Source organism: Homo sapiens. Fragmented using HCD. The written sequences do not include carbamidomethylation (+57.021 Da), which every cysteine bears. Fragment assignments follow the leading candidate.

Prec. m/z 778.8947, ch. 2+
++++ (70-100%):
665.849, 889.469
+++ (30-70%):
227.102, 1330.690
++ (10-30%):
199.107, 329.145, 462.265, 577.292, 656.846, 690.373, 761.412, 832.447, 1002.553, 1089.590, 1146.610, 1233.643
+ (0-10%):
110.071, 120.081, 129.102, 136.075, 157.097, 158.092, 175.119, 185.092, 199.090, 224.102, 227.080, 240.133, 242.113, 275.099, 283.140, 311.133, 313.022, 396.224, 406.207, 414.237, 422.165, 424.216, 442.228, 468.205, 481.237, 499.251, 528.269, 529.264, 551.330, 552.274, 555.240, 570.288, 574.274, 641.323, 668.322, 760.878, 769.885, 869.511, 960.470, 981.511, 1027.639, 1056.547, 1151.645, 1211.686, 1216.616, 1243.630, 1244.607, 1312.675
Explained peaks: 175.119: y_1, 462.265: y_4, 577.292: y_5, 690.373: y_6, 761.412: y_7, 832.447: y_8, 889.469: y_9, 1002.553: y_10, 1089.590: y_11, 1146.610: y_12, 1233.643: y_13, 1330.690: y_14, 665.849: y_14^2, 227.102: b_2, 468.205: b_5, 555.240: b_6, 668.322: b_7, 158.092: y_1-NH3, 1216.616: y_13-NH3, 1312.675: y_14-H2O, 656.846: y_14-H2O^2, 199.107: a_2, 769.885: precursor-H2O^2, 157.097: PS-CO internal, 185.092: PS internal, 224.102: PSG-H2O internal, 242.113: PSG internal, 329.145: PSGS internal, 442.228: PSGSL internal, 499.251: PSGSLG internal
Best hit: PEPSGSLGAALDSSLR, probability 0.99
PTMs: none | Formula: C65H109N19O25 | Calculated monoisotopic mass: 1555.7842 Da | Error: -6.0 ppm | Bond coverage: 12 of 15 | Taxon: Homo sapiens | Residues whose order the peaks leave open: P1-E2, S13-L15